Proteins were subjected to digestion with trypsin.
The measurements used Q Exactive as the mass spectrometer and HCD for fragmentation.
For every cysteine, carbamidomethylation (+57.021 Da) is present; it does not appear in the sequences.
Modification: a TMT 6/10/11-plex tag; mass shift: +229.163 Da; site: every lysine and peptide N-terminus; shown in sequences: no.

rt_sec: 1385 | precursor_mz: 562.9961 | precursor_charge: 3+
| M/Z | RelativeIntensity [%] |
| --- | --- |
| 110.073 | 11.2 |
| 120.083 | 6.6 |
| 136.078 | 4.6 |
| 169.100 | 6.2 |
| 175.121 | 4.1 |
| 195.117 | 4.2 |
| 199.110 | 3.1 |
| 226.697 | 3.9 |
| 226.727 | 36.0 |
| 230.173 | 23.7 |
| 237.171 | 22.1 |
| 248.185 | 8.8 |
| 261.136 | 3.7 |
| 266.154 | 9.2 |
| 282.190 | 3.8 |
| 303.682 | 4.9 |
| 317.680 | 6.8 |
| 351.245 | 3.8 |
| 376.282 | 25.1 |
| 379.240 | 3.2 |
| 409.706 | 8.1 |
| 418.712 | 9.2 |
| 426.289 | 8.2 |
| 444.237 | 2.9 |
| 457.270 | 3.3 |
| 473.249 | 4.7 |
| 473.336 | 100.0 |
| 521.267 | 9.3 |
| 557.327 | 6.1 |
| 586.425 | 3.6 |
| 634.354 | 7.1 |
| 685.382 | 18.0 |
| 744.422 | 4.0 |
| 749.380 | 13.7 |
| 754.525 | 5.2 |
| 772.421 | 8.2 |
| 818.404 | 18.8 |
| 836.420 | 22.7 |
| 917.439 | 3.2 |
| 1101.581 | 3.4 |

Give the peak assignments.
{"y1": 376.282, "y2": 473.336, "y2 2+": 237.171, "y3": 586.425, "y5": 754.525, "y6 2+": 426.289, "b3": 521.267, "b4": 634.354, "b5": 749.380, "b6": 836.420, "b3-CH4SO": 457.270, "b5-CH4SO": 685.382, "b6-CH4SO": 772.421, "b6-H2O": 818.404, "precursor-NH3 3+": 557.327, "internal PA": 169.100, "internal PP": 195.117, "internal PPA": 266.154, "internal PAI": 282.190, "internal PPAI": 379.240, "cleaved tag": 230.173}

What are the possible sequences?
SM[Oxidation]GLDSPPAIPK
Certainty: 99%

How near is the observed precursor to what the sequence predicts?
theoretical_mz=562.9882; error=+14.0 ppm.

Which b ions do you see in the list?
b3, b4, b5 and b6.